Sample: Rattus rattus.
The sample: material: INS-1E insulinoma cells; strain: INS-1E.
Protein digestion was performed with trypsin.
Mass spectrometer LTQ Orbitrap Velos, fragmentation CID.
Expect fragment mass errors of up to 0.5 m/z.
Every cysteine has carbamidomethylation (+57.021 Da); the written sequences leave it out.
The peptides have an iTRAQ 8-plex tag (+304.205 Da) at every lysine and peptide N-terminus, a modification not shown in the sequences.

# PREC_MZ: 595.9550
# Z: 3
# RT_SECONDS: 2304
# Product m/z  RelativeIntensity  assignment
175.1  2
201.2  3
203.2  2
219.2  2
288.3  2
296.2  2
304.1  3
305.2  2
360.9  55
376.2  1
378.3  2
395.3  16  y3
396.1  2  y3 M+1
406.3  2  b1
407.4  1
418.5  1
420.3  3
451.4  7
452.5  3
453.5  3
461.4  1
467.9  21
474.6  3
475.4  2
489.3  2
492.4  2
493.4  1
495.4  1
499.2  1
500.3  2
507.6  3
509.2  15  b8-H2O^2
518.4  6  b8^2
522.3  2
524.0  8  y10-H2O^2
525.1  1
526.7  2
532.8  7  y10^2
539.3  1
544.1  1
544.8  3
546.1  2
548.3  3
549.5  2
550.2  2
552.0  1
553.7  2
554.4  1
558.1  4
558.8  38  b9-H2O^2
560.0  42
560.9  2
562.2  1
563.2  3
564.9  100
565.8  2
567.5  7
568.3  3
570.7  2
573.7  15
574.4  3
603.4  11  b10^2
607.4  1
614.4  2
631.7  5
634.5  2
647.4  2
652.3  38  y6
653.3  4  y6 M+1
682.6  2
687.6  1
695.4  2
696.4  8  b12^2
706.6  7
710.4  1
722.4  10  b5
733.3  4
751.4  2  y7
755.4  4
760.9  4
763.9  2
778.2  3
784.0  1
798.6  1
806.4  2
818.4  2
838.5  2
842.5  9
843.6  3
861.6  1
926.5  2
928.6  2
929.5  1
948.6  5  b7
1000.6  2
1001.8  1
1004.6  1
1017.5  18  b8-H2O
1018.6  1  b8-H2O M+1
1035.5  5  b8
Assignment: TSGGDPESVAGEYGR
P(correct): 0.99
Molecular formula: C67[13C]7H116N21[15N]O29; Monoisotopic mass: 1784.8484 Da; Precursor mass error: -2.9 ppm; Matched intensity: 32%; Cleavages seen: 7 of 14; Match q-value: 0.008; Source protein: Eukaryotic translation initiation factor 3 subunit L (Eif3l, A0A8I5ZLD0); Measured neutral mass: 1784.843 Da; Residues whose order the peaks leave open: S2-D5, P6-E7, G11-E12, Y13-R15